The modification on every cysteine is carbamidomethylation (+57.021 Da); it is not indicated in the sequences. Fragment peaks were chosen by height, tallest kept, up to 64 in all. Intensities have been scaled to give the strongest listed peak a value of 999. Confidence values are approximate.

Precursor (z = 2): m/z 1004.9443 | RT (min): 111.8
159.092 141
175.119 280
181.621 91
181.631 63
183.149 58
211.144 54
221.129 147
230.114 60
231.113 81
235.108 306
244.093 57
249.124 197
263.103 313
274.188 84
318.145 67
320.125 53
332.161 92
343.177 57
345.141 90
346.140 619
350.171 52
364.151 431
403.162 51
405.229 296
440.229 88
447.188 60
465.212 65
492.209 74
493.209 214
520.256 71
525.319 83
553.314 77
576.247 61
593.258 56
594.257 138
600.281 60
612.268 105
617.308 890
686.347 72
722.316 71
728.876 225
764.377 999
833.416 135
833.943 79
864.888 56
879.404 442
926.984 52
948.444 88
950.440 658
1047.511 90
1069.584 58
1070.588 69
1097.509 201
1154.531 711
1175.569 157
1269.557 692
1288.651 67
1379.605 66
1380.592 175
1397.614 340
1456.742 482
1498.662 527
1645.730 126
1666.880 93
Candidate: DFTFTQDGFADFPDMVR
Estimated confidence: confident
Alternatives: none found
PTMs: none; Chemical formula: C91H125N21O29S; Theoretical neutral mass: 2007.8673 Da; Precursor mass error: +3.4 ppm; Intensity explained: 78%; Bonds covered: 15 of 16; Residues whose order the peaks leave open: D1-F2
Peak labels:
mz,ion
764.377,y6
617.308,y5
1154.531,y10
1269.557,y11
950.440,y8
346.140,b3-H2O
1498.662,y13
879.404,y7
364.151,b3
1397.614,y12
263.103,b2
235.108,a2
405.229,y3
175.119,y1
493.209,b4-H2O
1097.509,y9
249.124,int(FT)
1380.592,y12-NH3
221.129,int(FT-CO)
594.257,b5-H2O
1645.730,y14
612.268,b5
332.161,int(TFT-H2O)
345.141,int(TQD)
274.188,y2
231.113,int(FT-H2O)
492.209,int(FTQD)
520.256,y4
722.316,b6-H2O
1379.605,y12-H2O
600.281,y5-NH3
230.114,int(TQ)
244.093,int(QD)
864.888,y15-H2O^2
320.125,int(DGF)
350.171,int(TFT)
Another precursor seems to contribute: VGWPLPAIQVDFPEGIDR/2 at m/z 1005.03, with b3 343.177, b4 440.229, b5 553.314, y6 686.347, y7 833.416, y8 948.444, y9 1047.511, y10 1175.569, y11 1288.651, y13 1456.742, y15 1666.880

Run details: The biological source of the sample is Cricetulus griseus. Conditions of this sample: strain: CHO-K1GS (non-antibody producing); material: cell pellet; medium: CD FortiCHO with 4 mM L-glutamine; treatment: cycloheximide before harvest; dose: 100 µg/ml for 5 min; time: 96 h (exponential phase). Peptides were produced with trypsin as the protease. Fragmentation: HCD; instrument: Orbitrap Eclipse.